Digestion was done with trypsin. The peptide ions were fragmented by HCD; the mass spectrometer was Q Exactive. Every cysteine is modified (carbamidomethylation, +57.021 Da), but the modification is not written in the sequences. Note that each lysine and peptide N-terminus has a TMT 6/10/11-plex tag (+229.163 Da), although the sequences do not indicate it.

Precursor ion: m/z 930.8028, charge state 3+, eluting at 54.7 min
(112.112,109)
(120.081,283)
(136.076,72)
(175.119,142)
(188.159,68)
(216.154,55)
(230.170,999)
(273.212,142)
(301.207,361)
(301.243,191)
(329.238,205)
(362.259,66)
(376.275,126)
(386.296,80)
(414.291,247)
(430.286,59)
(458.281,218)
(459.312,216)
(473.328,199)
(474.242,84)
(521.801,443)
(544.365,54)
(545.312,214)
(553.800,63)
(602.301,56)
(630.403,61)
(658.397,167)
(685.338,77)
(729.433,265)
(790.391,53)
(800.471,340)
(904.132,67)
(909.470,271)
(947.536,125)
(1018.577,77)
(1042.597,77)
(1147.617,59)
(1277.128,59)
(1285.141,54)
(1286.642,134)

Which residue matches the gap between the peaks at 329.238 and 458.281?
Difference 129.043, in line with glutamate (E) (residue mass 129.043).

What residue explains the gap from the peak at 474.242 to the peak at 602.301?
The spacing of 128.059 matches glutamine (Q), whose residue mass is 128.059.

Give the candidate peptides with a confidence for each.
VESLAAFAECYVDKM[Oxidation]QGNQR
ID confidence: 0.99

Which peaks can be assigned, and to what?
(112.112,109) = ?
(120.081,283) = immonium F
(136.076,72) = immonium Y
(175.119,142) = y1
(188.159,68) = ?
(216.154,55) = ?
(230.170,999) = cleaved tag
(273.212,142) = ?
(301.207,361) = ?
(301.243,191) = a1
(329.238,205) = b1
(362.259,66) = ?
(376.275,126) = ?
(386.296,80) = ?
(414.291,247) = ?
(430.286,59) = a2
(458.281,218) = b2
(459.312,216) = ?
(473.328,199) = ?
(474.242,84) = y4
(521.801,443) = y7-CH4SO 2+
(544.365,54) = ?
(545.312,214) = b3
(553.800,63) = y7 2+
(602.301,56) = y5
(630.403,61) = a4
(658.397,167) = b4
(685.338,77) = y6-CH4SO
(729.433,265) = b5
(790.391,53) = ?
(800.471,340) = b6
(904.132,67) = ?
(909.470,271) = prec-CH4SO 3+
(947.536,125) = b7
(1018.577,77) = b8
(1042.597,77) = y7-CH4SO
(1147.617,59) = b9
(1277.128,59) = ?
(1285.141,54) = ?
(1286.642,134) = ?